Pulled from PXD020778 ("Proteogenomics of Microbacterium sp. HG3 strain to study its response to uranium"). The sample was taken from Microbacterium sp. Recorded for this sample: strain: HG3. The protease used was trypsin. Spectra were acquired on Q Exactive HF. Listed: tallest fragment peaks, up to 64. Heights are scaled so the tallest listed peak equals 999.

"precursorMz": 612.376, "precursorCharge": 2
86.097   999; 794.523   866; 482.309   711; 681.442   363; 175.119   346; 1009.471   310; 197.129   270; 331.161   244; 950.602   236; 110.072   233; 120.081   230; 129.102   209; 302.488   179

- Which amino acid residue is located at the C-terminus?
  Residue: arginine (R).

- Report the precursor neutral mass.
  1222.737 Da, calculated as (m/z − 1.00728) × 2.

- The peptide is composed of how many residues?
  It has 12 residues.

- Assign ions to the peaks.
  175.119 is y1+ +R, 482.309 is y4+ +PPI, 681.442 is y6+ +AK, 794.523 is y7+ +I, 950.602 is y9+ +GV, 331.161 is b4+, 86.097 is imm. L/I

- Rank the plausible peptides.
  {"SSVGVIAKPPIR": "very strong, 99%"}

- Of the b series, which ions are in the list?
  b4.

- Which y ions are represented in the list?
  y1, y4, y6, y7 and y9.